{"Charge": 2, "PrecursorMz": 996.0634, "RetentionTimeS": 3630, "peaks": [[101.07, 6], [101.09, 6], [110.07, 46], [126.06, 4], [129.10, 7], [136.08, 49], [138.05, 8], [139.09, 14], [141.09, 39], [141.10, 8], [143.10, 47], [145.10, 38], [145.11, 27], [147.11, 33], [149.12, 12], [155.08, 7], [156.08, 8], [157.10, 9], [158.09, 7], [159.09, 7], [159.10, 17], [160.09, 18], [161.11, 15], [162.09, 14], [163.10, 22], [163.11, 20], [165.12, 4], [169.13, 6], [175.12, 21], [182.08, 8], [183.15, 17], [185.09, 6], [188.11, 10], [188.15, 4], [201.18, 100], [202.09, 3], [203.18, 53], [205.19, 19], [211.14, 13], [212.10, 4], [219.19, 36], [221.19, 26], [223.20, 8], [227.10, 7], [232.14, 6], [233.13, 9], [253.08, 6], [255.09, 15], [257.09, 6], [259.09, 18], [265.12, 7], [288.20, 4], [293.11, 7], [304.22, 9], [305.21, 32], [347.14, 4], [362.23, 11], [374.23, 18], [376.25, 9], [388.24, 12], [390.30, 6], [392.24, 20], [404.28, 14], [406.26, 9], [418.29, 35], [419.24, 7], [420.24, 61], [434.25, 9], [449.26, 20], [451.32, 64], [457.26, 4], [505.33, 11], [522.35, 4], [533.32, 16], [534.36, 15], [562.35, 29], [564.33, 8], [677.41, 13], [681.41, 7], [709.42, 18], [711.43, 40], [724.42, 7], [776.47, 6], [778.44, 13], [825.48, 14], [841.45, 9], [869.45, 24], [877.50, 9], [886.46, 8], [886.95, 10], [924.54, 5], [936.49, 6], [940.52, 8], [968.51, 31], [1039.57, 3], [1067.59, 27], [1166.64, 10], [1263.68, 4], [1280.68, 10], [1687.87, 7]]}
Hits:
1. [+304.2054]-SGLFC[+57.0215]VVVNPYK[+304.2054]: 0.99
Mods: an iTRAQ 8-plex tag on the N-terminus, carbamidomethylation on C5 and an iTRAQ 8-plex tag on K12; Calculated monoisotopic mass: 1990.1171 Da; Error: -2.5 ppm; Matched intensity: 24%; Backbone bonds with an ion: 10 of 11; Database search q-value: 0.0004; Organism: Homo sapiens; Measured neutral mass: 1990.112 Da; Termini: one end was not made by the enzyme
Interpreted peaks: 451.32 (y(1)) | 136.08 (imm(Y)) | 711.43 (y(3)) | 968.51 (b(6)) | 562.35 (b(3)) | 1067.59 (b(7)) | 869.45 (b(5)) | 449.26 (b(2)) | 392.24 (b(1)) | 709.42 (b(4)) | 534.36 (a(3)) | 825.48 (y(4)) | 1166.64 (b(8)) | 1280.68 (b(9)) | 841.45 (a(5)) | 940.52 (a(6)) | 924.54 (y(5)) | 1263.68 (b(9)-NH3)

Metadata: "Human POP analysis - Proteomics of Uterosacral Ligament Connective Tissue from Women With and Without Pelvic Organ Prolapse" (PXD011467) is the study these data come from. The sample analysed here came from Homo sapiens. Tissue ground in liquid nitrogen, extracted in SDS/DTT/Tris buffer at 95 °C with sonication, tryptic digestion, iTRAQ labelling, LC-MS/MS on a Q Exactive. Experimental condition: material: uterosacral ligament connective tissue. Enzyme: trypsin. Instrument used: Q Exactive.